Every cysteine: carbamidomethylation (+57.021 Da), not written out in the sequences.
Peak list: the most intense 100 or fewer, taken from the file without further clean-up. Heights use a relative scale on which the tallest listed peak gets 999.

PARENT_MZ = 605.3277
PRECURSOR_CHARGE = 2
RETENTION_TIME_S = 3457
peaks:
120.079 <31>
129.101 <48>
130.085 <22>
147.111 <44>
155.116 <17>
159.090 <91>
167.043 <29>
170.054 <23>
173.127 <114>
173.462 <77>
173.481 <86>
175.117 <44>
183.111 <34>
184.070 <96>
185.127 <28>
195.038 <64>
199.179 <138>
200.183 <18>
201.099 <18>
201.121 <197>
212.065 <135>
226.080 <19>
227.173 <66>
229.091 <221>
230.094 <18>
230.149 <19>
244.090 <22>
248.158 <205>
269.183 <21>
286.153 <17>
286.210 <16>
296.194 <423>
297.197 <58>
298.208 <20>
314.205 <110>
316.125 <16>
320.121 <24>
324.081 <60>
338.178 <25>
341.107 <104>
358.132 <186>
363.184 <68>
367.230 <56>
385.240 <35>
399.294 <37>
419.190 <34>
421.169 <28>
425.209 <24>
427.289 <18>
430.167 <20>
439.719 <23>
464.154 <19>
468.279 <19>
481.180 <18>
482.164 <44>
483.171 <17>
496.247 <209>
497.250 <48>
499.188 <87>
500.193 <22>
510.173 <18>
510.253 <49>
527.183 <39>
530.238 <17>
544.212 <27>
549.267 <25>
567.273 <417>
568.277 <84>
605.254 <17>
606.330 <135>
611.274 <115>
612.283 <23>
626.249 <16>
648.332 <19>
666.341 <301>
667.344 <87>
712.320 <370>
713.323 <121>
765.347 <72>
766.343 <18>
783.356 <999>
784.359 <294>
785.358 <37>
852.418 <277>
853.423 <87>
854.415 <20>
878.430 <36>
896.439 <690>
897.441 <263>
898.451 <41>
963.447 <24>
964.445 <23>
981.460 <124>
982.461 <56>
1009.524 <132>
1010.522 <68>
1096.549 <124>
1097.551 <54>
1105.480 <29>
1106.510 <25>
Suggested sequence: LSIIATDASYR
Probability: 0.99
Runners-up: n/a
Mods: none
Calculated monoisotopic mass: 1208.6401 Da
Precursor error: +0.6 ppm
Cleavages seen: 10 of 10
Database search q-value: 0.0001
Protein: Tryptophan 2,3-dioxygenase (TDO2, A0A498NRY6)
Species: Labeo rohita
Neutral mass: 1208.641 Da
Ion assignments: a2 173.127; y1 175.117; b2-H2O 183.111; int. IA 185.127; int. II-CO 199.179; int. II-CO 13C 200.183; b2 201.121; int. II 227.173; a3 286.210; b3-H2O 296.194; b3-H2O 13C 297.197; int. IIA 298.208; b3 314.205; y2 338.178; int. SIIA 385.240; a4 399.294; y3 425.209; b4 427.289; y8-H2O^2+ 439.719; y4 496.247; y4 13C 497.250; y5 611.274; y6 712.320; y6 13C 713.323; y7-H2O 765.347; y7 783.356; y7 13C 784.359; y7 13C2 785.358; y8-H2O 878.430; y8 896.439; y8 13C 897.441; y8 13C2 898.451; y9 1009.524; y9 13C 1010.522; y10 1096.549; y10 13C 1097.551
Looks chimeric with: NNEWVGFDTK (2+, m/z 605.28): y1 147.111; b2 229.091; y2 248.158; b3 358.132; y3 363.184; y4 510.253; b4 544.212; y5 567.273; y6 666.341; y7 852.418; y8 981.460

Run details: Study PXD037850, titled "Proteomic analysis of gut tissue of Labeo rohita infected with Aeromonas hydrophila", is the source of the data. Sample origin: Labeo rohita. Proteolysis was carried out with trypsin. The instrument was Orbitrap Fusion, and the fragmentation method was HCD.